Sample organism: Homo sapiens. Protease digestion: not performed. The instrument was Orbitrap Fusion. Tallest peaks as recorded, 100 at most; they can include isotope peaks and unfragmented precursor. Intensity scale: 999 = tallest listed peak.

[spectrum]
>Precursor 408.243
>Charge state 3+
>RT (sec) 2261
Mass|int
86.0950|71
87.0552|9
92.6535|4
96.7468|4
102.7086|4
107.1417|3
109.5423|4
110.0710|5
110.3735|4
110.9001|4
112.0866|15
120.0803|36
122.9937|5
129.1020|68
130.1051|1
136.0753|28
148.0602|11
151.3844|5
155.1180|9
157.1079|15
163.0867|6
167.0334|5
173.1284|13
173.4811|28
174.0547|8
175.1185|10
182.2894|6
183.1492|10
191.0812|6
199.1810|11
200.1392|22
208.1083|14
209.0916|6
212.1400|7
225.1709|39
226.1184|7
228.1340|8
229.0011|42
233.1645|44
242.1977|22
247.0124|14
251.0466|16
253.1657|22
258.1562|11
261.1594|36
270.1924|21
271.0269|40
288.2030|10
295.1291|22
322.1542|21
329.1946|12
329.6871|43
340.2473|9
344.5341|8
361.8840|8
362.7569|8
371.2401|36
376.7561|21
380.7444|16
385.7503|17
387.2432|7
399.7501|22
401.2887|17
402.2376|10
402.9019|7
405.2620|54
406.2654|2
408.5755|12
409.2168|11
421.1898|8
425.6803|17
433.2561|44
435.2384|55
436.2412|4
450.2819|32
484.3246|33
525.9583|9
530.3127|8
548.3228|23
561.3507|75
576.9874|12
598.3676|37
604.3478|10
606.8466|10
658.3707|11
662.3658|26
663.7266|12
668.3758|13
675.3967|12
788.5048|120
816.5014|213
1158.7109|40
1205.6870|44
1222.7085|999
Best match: RLYKNIIRM(ox), secure, 99%
Mods: oxidation on M9 | Molecular formula: C54H95N17O13S | Backbone bonds with an ion: 6 of 8 | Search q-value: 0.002 | From protein: Tubulin polyglutamylase TTLL5 (TTLL5, Q6EMB2) | Location: 133-141 | Organism: Homo sapiens | Measured neutral mass: 1221.707 Da
Peak assignments: y2 322.1542, y3 435.2384, y4 548.3228, y5 662.3658, b2 270.1924, b3 433.2561, b4 561.3507, b5 675.3967, y2-CH4SO 258.1562, y3-CH4SO 371.2401, y4-CH4SO 484.3246, y4-H2O 530.3127, y5-CH4SO 598.3676, b2-NH3 253.1657, b5-NH3 658.3707, b5-H2O 2+ 329.1946, b5-NH3 2+ 329.6871, a2 242.1977, a3 405.2620, p-H2O 3+ 402.2376, p 1222.7085, immonium L/I 86.0950, immonium N 87.0552, immonium R-NH3 112.0866, immonium Y 136.0753, a3 13C 406.2654, y3 13C 436.2412